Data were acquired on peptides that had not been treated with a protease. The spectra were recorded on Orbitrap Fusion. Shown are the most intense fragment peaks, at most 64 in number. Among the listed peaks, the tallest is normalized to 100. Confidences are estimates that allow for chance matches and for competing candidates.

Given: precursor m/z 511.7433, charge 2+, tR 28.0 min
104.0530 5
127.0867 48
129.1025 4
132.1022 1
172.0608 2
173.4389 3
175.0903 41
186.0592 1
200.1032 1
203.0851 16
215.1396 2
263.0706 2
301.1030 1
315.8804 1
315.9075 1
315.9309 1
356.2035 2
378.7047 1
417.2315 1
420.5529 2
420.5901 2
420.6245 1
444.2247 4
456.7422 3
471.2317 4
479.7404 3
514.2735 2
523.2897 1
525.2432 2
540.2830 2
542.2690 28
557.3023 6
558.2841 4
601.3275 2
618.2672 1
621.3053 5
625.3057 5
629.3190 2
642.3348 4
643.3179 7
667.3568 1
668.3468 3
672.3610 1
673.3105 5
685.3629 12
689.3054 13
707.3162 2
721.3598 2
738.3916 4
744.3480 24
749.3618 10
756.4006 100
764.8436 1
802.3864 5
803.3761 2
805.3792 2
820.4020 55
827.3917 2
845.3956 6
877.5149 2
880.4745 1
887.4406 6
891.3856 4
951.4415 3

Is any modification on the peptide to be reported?
The answer is yes: oxidation on M8.

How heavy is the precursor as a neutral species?
The neutral mass is 1021.472 Da, from (m/z − 1.00728) × 2.

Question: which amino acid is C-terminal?
L/I (leucine or isoleucine).

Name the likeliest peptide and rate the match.
AMAQRADM[Oxidation]L (high, 99%)

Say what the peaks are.
- 756.4006: y7-CH4SO
- 820.4020: y7
- 175.0903: a2
- 744.3480: b7
- 203.0851: b2
- 685.3629: y6-CH4SO
- 749.3618: y6
- 887.4406: y8-CH4SO
- 557.3023: y5-CH4SO
- 621.3053: y5
- 104.0530: imm M
- 802.3864: y7-H2O
- 471.2317: int(QRAD)
- 891.3856: b8
- 558.2841: b5
- 951.4415: y8
- 479.7404: prec-CH4SO++
- 215.1396: y2-CH4SO
- 601.3275: a6
- 356.2035: int(AQR)
- 629.3190: b6
- 803.3761: y7-NH3
- 132.1022: y1

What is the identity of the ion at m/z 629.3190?
The peak at m/z 629.3190 is the ion b6, which here means the first 6 residues (AMAQRA), charge 1+.